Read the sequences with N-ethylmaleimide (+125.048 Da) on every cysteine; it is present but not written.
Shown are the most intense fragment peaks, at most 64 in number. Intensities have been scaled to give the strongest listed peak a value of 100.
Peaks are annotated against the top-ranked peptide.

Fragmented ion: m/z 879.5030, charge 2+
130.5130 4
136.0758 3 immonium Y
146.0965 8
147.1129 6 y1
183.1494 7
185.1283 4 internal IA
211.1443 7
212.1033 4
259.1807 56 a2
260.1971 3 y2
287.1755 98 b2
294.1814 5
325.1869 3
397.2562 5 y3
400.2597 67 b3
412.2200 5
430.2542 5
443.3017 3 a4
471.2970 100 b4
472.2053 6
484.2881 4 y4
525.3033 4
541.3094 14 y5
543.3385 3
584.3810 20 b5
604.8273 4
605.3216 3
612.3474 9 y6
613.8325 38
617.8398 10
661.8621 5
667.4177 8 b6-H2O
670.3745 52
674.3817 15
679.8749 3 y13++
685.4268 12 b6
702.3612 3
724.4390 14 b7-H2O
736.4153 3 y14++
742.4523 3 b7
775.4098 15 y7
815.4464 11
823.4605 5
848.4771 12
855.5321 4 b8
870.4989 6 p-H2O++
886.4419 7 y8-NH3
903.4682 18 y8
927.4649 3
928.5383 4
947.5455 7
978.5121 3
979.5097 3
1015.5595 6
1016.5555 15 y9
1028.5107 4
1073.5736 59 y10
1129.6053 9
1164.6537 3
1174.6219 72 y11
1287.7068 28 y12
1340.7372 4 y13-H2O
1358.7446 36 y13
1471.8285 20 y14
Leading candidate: [Delta:H(2)C(2)]-LFIALTGIQYAGSHLK
Confidence: probable
Other possibilities: nothing close
Calculated mass: 1756.9876 Da
Mass error: +2.2 ppm
Backbone bonds with an ion: 14 of 15
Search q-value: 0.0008
Observed mass: 1756.991 Da

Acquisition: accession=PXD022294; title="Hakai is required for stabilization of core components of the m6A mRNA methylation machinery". The sample is from Drosophila melanogaster. Conditions of this sample: strain: S2R+; material: cells; silac mix: Hakai knockdown (heavy) vs lacZ control knockdown (light), forward. The proteins were cleaved with trypsin. Acquired on Q Exactive Plus with HCD.